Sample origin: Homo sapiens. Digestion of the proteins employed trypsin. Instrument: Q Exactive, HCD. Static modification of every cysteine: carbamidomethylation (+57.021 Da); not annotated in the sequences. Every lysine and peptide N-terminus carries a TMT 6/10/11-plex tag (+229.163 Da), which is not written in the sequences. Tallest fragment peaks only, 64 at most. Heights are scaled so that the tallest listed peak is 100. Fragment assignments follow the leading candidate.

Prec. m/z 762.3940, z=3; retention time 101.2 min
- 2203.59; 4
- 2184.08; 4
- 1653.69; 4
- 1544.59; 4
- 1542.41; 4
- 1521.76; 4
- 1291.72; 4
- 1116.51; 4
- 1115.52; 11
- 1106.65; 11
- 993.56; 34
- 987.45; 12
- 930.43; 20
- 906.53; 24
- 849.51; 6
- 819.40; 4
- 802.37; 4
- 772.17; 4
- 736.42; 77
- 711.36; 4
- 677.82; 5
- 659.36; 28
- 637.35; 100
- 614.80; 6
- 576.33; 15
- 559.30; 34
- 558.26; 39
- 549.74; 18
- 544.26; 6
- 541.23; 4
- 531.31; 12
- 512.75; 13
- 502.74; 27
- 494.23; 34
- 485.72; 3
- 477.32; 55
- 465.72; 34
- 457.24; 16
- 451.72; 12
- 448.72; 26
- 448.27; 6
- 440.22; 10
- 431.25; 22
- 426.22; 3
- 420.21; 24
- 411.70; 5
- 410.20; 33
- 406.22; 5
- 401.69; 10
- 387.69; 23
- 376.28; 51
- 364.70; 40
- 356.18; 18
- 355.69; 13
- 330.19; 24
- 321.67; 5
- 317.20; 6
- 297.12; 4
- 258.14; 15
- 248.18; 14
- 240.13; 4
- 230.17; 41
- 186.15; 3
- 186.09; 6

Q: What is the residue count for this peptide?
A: The peptide has 16 residues.

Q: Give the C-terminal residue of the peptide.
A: It is lysine (K).

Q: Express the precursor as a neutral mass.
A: Result 2284.160 Da; calc: (m/z − 1.00728) × 3.

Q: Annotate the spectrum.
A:
230.17  cleaved tag
240.13  LSG-H2O internal
258.14  LSG internal
317.20  b1+
376.28  y1+
431.25  b2+
477.32  y2+
531.31  a3+
559.30  b3+
637.35  y3+
736.42  y4+
802.37  b5-CH4SO+
849.51  y5+
906.53  y6+
930.43  b6-CH4SO+
987.45  b7-CH4SO+
993.56  y7+
1106.65  y8+
1115.52  b8-CH4SO+
1291.72  y10+

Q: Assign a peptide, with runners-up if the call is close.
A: SNQM[Oxidation]CQGQLSGIVCTK (90%)